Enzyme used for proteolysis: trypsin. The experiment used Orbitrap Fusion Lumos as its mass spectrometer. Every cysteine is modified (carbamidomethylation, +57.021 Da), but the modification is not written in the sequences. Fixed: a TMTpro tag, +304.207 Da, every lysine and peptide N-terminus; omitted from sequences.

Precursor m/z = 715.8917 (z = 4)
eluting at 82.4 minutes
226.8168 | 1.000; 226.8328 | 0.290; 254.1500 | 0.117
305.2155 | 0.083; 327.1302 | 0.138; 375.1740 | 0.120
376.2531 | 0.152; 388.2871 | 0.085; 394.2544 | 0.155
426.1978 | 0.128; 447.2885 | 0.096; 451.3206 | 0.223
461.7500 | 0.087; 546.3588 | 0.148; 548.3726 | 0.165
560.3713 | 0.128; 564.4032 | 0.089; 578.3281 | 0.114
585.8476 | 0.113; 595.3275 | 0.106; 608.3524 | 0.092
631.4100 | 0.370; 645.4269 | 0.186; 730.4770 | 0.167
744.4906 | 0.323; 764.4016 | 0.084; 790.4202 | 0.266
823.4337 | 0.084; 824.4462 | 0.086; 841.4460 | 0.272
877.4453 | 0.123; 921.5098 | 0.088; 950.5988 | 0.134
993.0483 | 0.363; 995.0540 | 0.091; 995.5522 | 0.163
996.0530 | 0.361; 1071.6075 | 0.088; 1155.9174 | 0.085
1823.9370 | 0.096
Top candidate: AIAAVGAENIATNQIELSPYLQNR
Reliability: highly likely, 90%
Competing matches: nothing close
Mods: only the fixed ones
Molecular formula: C119[13C]7H207N33[15N]2O40
Monoisotopic mass: 2859.5415 Da
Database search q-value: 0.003
Order not fixed by the main ion series: I2-A3, G6-L17, P19-R24
Marked peaks: 631.4100 is b4; 790.4202 is y6; 730.4770 is b5; 376.2531 is b1; 560.3713 is b3; 877.4453 is y7; 305.2155 is cleaved tag